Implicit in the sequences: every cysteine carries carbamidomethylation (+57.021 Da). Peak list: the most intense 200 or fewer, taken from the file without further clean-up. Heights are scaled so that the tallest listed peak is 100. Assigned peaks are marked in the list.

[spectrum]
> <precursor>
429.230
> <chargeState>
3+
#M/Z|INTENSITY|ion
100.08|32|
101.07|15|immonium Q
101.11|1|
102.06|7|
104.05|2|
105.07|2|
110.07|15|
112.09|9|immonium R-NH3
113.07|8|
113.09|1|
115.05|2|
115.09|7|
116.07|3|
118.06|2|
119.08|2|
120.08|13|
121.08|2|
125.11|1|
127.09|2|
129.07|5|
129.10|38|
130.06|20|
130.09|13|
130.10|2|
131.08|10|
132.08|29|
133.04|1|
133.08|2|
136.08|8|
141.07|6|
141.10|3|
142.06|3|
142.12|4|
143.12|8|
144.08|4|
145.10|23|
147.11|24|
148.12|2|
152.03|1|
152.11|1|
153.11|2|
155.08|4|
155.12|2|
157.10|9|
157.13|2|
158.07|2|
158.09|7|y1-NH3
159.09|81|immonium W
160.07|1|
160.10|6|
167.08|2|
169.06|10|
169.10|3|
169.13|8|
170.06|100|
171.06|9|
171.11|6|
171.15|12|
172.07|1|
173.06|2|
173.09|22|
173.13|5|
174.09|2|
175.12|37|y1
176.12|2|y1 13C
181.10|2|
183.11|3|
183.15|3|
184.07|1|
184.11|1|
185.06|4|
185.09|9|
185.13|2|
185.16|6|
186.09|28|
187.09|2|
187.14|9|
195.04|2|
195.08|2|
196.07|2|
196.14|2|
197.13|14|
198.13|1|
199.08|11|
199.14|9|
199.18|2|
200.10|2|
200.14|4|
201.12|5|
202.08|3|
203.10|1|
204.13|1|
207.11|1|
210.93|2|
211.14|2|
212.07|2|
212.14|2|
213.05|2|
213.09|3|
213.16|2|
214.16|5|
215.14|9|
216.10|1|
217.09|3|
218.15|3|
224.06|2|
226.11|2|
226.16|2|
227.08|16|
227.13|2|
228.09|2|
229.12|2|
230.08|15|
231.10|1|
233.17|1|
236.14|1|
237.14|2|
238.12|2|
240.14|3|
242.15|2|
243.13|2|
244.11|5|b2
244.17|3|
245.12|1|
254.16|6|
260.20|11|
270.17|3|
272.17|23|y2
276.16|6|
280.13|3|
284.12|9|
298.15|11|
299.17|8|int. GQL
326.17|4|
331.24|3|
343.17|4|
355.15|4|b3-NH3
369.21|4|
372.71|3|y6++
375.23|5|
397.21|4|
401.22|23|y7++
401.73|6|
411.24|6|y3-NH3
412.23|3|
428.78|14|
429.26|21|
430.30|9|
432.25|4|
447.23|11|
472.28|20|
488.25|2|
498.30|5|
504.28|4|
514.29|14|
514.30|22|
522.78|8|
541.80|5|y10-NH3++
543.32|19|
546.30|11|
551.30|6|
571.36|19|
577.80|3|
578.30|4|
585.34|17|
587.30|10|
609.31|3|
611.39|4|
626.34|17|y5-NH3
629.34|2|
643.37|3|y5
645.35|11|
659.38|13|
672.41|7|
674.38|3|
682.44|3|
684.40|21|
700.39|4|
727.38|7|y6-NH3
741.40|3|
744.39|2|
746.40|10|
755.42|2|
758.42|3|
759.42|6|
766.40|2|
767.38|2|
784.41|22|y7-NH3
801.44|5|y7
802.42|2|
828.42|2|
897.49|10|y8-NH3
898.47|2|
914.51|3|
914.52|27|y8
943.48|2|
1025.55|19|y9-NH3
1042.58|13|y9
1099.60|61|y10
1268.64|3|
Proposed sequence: WGQLGTSQRPR
Estimated probability: 99%
PTMs: none; Theoretical neutral mass: 1284.6687 Da; Bonds covered: 8 of 10; Organism: Rattus norvegicus

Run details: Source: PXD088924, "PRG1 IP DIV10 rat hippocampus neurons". Derived from Rattus norvegicus. Sample details: material: primary hippocampal neurons, immunoprecipitate; time: 10 days in vitro. The proteins had been digested by trypsin. Spectrometer: Q Exactive HF-X. Fragments with a clear isotope pattern were recalculated as singly charged ions.